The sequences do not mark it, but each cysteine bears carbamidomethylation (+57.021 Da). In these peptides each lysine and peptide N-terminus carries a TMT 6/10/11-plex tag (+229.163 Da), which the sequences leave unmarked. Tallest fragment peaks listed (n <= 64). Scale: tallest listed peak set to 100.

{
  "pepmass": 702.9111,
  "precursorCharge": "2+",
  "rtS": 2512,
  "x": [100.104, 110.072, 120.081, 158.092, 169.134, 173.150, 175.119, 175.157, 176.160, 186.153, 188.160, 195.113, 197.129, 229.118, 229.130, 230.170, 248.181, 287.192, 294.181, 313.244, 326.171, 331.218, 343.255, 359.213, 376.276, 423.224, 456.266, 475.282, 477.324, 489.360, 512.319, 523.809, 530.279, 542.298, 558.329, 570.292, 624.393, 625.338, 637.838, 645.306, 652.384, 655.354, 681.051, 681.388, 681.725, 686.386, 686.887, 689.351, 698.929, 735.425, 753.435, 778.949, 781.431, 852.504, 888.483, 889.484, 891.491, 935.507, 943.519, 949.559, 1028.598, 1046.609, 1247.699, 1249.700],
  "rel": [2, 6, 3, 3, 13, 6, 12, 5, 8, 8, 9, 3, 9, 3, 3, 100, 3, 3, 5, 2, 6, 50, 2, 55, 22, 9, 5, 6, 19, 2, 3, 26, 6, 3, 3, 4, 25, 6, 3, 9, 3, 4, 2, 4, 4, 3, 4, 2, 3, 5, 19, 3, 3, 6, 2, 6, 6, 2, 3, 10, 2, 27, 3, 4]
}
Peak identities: 120.081 [imm. F], 169.134 [internal-PV-CO], 195.113 [internal-PP], 197.129 [internal-PV], 229.118 [internal-VE], 230.170 [tag ion], 294.181 [internal-PPV], 326.171 [internal-PVE], 331.218 [a1], 359.213 [b1], 376.276 [y1], 423.224 [internal-PPVE], 456.266 [b2], 475.282 [y6++], 477.324 [y2], 523.809 [y7++], 570.292 [internal-PPVEF], 624.393 [y3], 652.384 [b4], 735.425 [y4-H2O], 753.435 [y4], 781.431 [b5], 852.504 [y5], 949.559 [y6], 1028.598 [y7-H2O], 1046.609 [y7]
Putative IDs:
1) EPPVEFTK | firm, 99%
Mods: only the fixed ones
Theoretical neutral mass: 1403.8066 Da
Matched intensity: 73%
Protein match: Titin (Ttn, A2ASS6)
Protein positions: 14071-14078
Taxon: Mus musculus
Neutral mass: 1403.808 Da
Residues the ladder does not order: none

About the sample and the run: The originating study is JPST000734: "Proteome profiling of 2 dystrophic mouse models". The sample under study is from Mus musculus. The sample: strain: C57BL/6 background; material: tibialis anterior muscle; health: mixed: healthy and Duchenne muscular dystrophy models; time: 16 weeks of age; multiplexed genotypes: wild type, mdx, mdx52 (3 mice each); fraction: IEF fraction 49. Digestion: trypsin. Instrument used: Q Exactive. Fragmentation used: HCD.